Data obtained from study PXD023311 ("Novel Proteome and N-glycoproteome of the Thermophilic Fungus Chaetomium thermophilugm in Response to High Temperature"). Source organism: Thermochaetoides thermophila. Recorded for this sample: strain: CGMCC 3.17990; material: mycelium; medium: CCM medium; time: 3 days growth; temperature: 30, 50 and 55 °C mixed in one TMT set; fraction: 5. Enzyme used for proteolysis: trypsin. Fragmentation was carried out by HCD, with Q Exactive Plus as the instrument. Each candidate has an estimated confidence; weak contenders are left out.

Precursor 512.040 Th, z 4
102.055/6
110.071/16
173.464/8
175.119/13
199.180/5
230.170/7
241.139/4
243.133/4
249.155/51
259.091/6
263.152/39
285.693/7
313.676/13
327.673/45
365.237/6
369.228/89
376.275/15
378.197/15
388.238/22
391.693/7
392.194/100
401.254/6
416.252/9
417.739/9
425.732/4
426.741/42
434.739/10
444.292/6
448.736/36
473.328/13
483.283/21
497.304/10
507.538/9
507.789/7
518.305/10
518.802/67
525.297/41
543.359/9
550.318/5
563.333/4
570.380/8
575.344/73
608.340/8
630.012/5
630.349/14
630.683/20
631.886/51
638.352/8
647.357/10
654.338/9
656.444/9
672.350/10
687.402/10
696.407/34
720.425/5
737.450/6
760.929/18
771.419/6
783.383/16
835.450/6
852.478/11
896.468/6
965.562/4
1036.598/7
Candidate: [TMT6plex]-ASHEQ[Deamidated]LAAFIAAQTK[TMT6plex]
Estimated confidence: more likely than not
Ion assignments:
- 102.055: imm E
- 110.071: imm H
- 230.170: intact tag
- 243.133: internal Q[Deamidated]L
- 259.091: internal EQ[Deamidated]
- 263.152: b3^2
- 327.673: b4^2
- 376.275: y1
- 388.238: b2
- 392.194: b5^2
- 448.736: b6^2
- 497.304: a3
- 507.538: prec-H2O^4
- 507.789: prec-H2O^4 iso1
- 525.297: b3
- 575.344: y9^2
- 631.886: y10^2
- 654.338: b4
- 687.402: y11-H2O^2
- 696.407: y11^2
- 760.929: y12^2
- 783.383: b5
- 896.468: b6